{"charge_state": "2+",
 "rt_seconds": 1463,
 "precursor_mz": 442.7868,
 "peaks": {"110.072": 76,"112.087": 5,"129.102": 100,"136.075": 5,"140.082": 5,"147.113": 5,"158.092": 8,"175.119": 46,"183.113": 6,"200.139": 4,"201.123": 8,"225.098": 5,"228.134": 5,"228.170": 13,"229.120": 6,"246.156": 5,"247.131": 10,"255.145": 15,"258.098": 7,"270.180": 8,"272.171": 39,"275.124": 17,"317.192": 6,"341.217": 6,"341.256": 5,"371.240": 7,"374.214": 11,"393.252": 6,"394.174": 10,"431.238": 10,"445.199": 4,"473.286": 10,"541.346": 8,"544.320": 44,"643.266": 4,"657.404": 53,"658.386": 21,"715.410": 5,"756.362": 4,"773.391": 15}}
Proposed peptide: VKIAVGAAR
ID confidence: 99%
Formula: C39H73N13O10 | Monoisotopic mass: 883.5603 Da | Mass error: -1.5 ppm | Intensity explained: 35% | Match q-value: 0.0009 | Order not fixed by the main ion series: none
Ions assigned:
y7: 657.40
y1: 175.12
y6: 544.32
b2: 228.17
y4: 374.21
y5: 473.29
y1-NH3: 158.09
y3: 317.19
int IAVG: 341.22
y8^2: 393.25
b3: 341.26
int AVG: 228.13
R-NH3 immonium: 112.09
y2: 246.16

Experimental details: The protease here was trypsin. Peptides were fragmented with HCD and the spectra were recorded on Q Exactive HF.